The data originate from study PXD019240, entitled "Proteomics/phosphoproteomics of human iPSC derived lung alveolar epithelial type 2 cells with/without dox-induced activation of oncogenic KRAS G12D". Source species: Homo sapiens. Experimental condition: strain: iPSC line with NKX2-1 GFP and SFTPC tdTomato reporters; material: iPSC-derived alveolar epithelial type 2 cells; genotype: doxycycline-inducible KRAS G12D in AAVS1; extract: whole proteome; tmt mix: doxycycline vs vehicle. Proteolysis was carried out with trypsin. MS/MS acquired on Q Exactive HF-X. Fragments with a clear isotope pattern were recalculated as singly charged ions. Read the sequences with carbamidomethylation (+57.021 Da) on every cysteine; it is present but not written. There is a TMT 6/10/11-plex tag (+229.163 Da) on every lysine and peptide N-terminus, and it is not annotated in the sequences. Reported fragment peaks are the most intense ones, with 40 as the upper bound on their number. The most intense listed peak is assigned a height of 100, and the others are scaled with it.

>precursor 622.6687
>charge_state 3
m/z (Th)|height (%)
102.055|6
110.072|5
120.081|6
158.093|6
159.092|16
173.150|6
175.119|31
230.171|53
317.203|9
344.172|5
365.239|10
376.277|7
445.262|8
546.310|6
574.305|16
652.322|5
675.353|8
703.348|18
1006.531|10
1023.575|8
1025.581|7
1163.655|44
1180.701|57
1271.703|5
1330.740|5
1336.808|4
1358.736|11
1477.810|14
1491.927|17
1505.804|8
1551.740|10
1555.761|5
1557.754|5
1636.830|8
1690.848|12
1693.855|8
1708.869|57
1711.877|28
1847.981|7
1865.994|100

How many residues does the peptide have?
Number of residues: 12.

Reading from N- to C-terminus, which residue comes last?
R, arginine.

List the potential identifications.
1) SQEEPGKGSFWR, almost certain

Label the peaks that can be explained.
102.06	imm E
120.08	imm F
158.09	y1-NH3
159.09	imm W
175.12	y1
230.17	intact tag
317.20	b1
344.17	y2-NH3
445.26	b2
546.31	a3
574.31	b3
652.32	y5
675.35	a4
703.35	b4
1163.66	y8
1271.70	b8
1330.74	a9
1358.74	b9
1477.81	a10
1505.80	b10
1865.99	prec

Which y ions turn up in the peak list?
y1, y5 and y8.